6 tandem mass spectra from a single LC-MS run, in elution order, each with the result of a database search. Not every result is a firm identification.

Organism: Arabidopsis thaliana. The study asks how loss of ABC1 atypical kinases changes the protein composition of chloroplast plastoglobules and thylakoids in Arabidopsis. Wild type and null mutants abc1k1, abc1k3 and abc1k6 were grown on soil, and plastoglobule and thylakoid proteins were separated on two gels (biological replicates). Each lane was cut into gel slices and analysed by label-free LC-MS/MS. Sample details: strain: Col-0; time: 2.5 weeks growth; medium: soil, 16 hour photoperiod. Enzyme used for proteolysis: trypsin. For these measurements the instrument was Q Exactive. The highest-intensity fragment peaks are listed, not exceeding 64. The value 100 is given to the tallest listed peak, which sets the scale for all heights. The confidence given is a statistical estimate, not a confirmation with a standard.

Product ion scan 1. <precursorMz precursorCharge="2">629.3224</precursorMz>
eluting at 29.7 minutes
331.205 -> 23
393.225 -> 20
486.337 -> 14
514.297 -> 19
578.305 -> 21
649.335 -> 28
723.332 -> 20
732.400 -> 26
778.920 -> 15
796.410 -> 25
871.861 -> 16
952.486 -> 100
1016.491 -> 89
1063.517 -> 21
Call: LQGYFAGQVM[Oxidation]K - 0.90
Cleavages seen: 4 of 10; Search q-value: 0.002; Source protein: Glutamyl-tRNA(Gln) amidotransferase subunit B, chloroplastic/mitochondrial (GATB, Q9FV81); Protein positions: 517-527
Annotated peaks: y5-64 (514.30), y5 (578.31), y6 (649.34), y7-64 (732.40), y7 (796.41), y9-64 (952.49), y9 (1016.49)

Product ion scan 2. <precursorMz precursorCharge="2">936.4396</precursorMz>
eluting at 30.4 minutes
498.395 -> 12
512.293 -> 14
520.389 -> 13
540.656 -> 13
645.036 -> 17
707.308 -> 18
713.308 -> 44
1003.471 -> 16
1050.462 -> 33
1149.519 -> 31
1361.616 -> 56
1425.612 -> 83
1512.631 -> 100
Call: IFVSPDYNQTM[Oxidation]EQQR - 0.90
Cleavages seen: 4 of 14; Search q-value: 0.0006
Annotated peaks: y5 (707.31), y11^2 (713.31), y8 (1050.46), y11 (1425.61), y12 (1512.63)

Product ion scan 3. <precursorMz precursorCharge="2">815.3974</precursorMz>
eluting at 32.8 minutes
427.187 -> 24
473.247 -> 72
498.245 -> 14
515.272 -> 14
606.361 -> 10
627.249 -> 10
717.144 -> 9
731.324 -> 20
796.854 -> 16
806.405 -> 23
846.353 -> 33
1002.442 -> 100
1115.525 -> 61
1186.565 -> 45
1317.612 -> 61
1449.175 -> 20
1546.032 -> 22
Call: QAIMAIGVDEEPDNK - 0.90
Cleavages seen: 6 of 14; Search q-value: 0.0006; Source protein: D-3-phosphoglycerate dehydrogenase 2, chloroplastic (PGDH2, O04130); Protein positions: 591-605
Annotated peaks: b5-17 (498.25), b5 (515.27), y6 (731.32), y7 (846.35), y9 (1002.44), y10 (1115.53), y11 (1186.57), y12 (1317.61)

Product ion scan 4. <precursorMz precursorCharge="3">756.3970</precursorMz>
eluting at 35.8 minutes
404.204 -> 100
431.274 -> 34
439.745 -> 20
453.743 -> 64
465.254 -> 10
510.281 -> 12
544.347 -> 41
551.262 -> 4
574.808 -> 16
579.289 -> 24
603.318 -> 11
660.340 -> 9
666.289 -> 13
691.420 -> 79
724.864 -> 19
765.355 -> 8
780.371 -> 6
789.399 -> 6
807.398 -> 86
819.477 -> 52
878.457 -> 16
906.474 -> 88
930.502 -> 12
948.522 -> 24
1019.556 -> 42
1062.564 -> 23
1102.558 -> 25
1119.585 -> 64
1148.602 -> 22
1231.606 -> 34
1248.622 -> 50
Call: unknown

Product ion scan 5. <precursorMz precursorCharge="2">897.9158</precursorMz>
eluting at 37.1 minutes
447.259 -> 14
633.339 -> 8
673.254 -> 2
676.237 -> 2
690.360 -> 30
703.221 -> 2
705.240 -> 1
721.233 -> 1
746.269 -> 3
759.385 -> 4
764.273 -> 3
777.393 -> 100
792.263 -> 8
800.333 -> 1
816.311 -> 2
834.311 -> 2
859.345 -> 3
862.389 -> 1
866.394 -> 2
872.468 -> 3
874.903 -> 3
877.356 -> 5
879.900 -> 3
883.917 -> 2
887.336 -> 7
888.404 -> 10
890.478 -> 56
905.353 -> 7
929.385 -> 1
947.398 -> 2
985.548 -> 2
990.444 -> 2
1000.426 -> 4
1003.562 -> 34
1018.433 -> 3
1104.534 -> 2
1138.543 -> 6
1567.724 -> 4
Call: no confident match

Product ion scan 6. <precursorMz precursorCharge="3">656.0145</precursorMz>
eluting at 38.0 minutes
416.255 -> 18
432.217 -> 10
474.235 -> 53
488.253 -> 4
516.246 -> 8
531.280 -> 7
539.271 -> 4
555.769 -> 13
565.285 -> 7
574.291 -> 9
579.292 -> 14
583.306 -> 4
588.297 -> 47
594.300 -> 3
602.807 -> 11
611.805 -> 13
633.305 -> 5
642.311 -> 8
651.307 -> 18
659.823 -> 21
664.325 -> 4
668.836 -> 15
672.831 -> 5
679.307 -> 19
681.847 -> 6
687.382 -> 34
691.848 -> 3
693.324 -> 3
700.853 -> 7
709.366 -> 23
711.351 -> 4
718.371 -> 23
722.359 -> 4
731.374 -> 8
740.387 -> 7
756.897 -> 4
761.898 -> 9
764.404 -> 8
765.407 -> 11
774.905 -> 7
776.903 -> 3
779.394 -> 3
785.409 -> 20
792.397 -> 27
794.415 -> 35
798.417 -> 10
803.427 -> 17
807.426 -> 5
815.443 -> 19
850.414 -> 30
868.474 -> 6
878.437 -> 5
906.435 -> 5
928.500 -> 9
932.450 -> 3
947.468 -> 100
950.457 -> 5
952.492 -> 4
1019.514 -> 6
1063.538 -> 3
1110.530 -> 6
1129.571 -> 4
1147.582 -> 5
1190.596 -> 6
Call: unidentified